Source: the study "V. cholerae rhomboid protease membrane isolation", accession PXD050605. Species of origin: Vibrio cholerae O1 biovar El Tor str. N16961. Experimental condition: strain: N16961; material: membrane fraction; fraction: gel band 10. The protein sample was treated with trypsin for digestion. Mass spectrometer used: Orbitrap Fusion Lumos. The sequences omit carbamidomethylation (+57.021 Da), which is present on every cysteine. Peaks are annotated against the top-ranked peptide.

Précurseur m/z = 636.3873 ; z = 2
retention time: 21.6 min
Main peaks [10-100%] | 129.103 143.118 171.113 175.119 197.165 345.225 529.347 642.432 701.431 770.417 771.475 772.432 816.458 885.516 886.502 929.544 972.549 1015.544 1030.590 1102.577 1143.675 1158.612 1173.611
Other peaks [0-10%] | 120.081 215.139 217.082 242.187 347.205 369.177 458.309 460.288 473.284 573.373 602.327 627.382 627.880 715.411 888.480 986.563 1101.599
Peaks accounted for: y1 = 175.12, y3 = 347.21, y4 = 460.29, y5 = 573.37, y6 = 701.43, y7 = 816.46, y8 = 929.54, y9 = 1030.59, y10 = 1143.68, b2 = 242.19, prec-H2O 2+ = 627.38, prec-NH3 2+ = 627.88
Top candidate: KITLDQILTAR (secure)
PTMs: none
Elemental formula: C56H102N16O17
Calculated mass: 1270.7609 Da
Cleavages seen: 9 of 10
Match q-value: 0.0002
Source protein: HDOD domain-containing protein (VC_A0034, Q9KND1)
Measured neutral mass: 1270.760 Da
Order not fixed by the main ion series: T9-A10
Looks chimeric with: VASEDELAIGLR/2 at m/z 636.84, with b2 = 171.11, y3 = 345.23, y4 = 458.31, y5 = 529.35, y6 = 642.43, y7 = 771.48, y8 = 886.50, y9 = 1015.54, y10 = 1102.58, y11 = 1173.61